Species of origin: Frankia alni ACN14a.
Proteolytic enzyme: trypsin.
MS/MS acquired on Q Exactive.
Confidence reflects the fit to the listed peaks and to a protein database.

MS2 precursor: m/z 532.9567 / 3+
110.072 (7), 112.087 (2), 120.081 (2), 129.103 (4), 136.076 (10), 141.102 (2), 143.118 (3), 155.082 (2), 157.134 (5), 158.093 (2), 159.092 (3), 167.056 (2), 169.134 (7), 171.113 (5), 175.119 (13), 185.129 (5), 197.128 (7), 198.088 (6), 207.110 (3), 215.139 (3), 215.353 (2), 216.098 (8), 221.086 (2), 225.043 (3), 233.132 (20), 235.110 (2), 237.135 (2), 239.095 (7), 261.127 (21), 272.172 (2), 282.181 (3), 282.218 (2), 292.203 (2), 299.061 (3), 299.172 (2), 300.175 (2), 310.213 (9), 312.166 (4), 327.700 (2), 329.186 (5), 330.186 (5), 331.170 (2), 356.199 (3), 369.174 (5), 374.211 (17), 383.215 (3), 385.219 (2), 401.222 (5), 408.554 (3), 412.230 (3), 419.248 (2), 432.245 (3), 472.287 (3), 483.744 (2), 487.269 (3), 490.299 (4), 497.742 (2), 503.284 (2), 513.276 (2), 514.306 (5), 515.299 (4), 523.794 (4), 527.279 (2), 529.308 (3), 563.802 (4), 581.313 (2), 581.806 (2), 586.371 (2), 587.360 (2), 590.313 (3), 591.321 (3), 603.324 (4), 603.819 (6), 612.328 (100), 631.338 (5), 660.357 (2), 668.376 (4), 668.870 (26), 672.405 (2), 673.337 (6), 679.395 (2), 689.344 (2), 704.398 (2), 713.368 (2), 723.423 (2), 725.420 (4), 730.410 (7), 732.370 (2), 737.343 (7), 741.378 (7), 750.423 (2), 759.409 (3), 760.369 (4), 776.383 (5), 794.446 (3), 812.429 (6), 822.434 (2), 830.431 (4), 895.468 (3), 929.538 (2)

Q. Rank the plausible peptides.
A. M(+15.99)LLPTGRPGETVPGR, probability 99%

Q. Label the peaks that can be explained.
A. 612.328 = y12 2+, 668.870 = y13 2+, 261.127 = b2, 233.132 = a2, 374.211 = b3, 175.119 = y1, 310.213 = b3-CH4SO, 197.128 = b2-CH4SO, 603.819 = y12-NH3 2+, 812.429 = y8, 312.166 = y3-NH3, 603.324 = y12-H2O 2+, 725.420 = y14 2+, 563.802 = y11 2+, 356.199 = b3-H2O, 408.554 = y12 3+, 529.308 = y5, 412.230 = internal-PTGR, 155.082 = internal-PG, 158.093 = y1-NH3, 513.276 = y10 2+, 527.279 = parent-NH3 3+, 112.087 = imm(R-NH3), 660.357 = y13-NH3 2+
Probably mixed in: VHVVSSLVSGEAPSTK (3+), giving 237.135 = b2, 432.245 = y4, 503.284 = y5, 689.344 = y7, 776.383 = y8